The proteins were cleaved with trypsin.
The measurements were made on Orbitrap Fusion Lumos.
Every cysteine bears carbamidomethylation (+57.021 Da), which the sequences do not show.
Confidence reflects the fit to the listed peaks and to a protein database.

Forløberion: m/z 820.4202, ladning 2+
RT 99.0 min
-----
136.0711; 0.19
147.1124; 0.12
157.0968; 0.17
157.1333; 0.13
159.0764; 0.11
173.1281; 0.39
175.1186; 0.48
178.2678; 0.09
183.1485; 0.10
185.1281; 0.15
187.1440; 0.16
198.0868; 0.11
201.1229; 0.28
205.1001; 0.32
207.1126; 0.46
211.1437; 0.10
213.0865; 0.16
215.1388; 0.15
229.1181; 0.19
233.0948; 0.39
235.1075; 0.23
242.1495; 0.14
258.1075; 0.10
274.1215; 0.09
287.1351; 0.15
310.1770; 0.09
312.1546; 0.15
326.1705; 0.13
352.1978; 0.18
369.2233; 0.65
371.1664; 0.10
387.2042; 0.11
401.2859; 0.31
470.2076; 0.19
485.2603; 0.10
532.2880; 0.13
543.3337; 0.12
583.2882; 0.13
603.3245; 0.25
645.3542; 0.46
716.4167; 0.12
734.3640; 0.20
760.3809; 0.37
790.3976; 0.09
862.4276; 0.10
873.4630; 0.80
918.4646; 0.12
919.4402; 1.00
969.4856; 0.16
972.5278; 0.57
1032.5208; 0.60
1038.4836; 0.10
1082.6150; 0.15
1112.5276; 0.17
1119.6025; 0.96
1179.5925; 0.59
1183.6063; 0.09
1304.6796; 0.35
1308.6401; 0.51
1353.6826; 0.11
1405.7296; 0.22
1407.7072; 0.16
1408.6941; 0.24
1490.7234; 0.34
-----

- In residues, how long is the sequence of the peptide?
  14 residues in total.

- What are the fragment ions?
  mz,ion
175.12,y1+ +R
401.29,y3+ +IL
645.35,y5+ +ED
760.38,y6+ +D
873.46,y7+ +I
972.53,y8+ +V
1119.60,y9+ +F
1304.68,y11+ +GQ
1405.73,y12+ +T
235.11,b2+ +SF
207.11,a2+
287.14,int TGQ

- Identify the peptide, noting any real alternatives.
  1) SFTGQFVIDEDILR [99%]

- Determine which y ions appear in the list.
  y1, y3, y5, y6, y7, y8, y9, y11 and y12.

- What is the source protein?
  Hydroxysteroid dehydrogenase-like protein 2 (g.34319, A0A1B6GCD4, Cuerna arida), residues 238 to 251.